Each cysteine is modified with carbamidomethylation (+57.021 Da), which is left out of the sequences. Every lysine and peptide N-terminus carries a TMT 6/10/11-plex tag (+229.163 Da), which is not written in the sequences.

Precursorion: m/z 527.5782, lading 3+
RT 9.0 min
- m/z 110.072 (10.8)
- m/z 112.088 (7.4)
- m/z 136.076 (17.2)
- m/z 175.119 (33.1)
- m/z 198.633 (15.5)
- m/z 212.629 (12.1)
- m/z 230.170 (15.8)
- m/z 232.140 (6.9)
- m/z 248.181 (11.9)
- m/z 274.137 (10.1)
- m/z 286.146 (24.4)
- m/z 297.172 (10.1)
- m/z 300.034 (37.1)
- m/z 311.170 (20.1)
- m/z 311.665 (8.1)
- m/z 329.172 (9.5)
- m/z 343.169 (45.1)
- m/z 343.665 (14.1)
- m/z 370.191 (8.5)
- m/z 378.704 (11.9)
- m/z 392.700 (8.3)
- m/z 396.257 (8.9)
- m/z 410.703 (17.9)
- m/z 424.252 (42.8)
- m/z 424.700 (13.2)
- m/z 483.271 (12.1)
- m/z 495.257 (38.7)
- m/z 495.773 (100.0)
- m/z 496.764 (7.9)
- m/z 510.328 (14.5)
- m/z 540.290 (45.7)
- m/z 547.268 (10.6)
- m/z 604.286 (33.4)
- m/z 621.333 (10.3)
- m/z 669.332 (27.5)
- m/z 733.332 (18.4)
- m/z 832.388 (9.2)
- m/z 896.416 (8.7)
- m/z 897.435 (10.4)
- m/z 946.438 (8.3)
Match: GHM[+15.9949]NYEGPGM[+15.9949]AR
ID confidence: confident
Close rivals: none
Molecular formula: C62[13C]4H102N19[15N]O21S2
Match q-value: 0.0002
Residues the ladder does not order: G1-H2, P8-A11
What each peak is:
110.072 → imm. H
112.088 → imm. R-NH3
136.076 → imm. Y
175.119 → y1
212.629 → b2(2+)
230.170 → cleaved tag
274.137 → y5(2+)
286.146 → b3(2+)
343.169 → b4(2+)
396.257 → a2
424.252 → b2
424.700 → b5(2+)
483.271 → y5-CH4SO
540.290 → y6-CH4SO
547.268 → y5
604.286 → y6
621.333 → b4-CH4SO
669.332 → y7-CH4SO
733.332 → y7
946.438 → y9-CH4SO

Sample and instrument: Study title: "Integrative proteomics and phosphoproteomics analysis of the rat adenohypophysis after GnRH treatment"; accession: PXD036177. Taxonomy: Rattus norvegicus. Sample details: material: adenohypophysis; multiplexed conditions: negative control and GnRH (gonadorelin) treated. Digestion of the proteins employed trypsin. These are HCD spectra acquired on Q Exactive HF.